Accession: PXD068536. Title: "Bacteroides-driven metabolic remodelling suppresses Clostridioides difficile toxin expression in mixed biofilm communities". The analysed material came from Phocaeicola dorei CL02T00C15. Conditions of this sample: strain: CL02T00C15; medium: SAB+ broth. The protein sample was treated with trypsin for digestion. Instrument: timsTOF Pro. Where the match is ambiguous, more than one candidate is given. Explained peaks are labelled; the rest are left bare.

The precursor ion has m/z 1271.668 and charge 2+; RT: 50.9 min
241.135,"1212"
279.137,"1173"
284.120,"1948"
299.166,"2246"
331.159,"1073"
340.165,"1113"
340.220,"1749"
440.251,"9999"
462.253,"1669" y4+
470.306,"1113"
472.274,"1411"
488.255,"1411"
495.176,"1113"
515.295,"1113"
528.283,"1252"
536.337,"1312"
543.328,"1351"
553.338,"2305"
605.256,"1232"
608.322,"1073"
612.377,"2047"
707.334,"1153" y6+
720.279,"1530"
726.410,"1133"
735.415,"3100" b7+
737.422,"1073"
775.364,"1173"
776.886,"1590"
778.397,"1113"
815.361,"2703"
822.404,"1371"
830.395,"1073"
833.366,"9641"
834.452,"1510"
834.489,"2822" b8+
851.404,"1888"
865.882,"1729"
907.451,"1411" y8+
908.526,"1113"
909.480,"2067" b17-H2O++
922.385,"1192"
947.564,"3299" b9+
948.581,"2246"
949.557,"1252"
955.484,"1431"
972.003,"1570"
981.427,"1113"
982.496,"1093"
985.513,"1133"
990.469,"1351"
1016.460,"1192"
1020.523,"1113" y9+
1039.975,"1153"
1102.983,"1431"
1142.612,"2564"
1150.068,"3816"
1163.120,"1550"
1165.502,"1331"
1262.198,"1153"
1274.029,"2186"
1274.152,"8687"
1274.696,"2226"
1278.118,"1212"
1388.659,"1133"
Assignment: VAVQSLHVIPGEEYLSLMNTDVK
Confidence: fairly high
Molecular formula: C113H184N28O36S
Calculated mass: 2541.3149 Da
Bond coverage: 7 of 22
Observed mass: 2541.321 Da